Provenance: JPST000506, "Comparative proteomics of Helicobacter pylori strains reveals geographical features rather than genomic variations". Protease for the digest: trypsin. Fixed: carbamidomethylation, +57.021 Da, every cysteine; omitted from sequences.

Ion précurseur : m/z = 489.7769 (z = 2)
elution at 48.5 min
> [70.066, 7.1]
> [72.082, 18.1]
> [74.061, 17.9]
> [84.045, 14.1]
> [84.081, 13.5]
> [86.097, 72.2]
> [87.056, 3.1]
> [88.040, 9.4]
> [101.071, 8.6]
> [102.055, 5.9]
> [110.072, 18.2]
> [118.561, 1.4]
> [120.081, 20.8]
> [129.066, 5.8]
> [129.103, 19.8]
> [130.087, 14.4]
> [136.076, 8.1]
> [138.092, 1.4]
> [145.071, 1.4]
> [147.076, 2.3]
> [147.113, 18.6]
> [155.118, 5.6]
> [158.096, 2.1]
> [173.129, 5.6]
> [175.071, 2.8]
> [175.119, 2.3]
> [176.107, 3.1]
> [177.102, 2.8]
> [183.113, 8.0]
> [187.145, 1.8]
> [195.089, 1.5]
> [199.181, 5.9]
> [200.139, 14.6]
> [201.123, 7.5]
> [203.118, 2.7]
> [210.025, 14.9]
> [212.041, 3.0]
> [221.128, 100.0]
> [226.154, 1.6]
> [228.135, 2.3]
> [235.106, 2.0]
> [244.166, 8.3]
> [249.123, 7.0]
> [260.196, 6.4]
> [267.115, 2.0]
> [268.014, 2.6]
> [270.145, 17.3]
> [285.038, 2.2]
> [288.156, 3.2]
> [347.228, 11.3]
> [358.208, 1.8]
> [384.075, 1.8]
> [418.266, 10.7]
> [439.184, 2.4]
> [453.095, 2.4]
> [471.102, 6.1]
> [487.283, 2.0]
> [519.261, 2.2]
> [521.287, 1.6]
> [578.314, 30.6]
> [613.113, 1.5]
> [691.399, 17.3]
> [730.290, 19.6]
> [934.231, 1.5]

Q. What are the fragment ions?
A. immonium K-NH3 = 84.081 | immonium L/I = 86.097 | y1-H2O = 129.103 | y1-NH3 = 130.087 | a2 = 147.076 | y1 = 147.113 | b2 = 175.071 | y2 = 260.196 | b3-H2O = 270.145 | b3 = 288.156 | y3 = 347.228 | y5 = 521.287 | y6 = 578.314 | y7 = 691.399

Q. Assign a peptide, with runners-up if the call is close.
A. SSILGSSSLK
How sure: very strong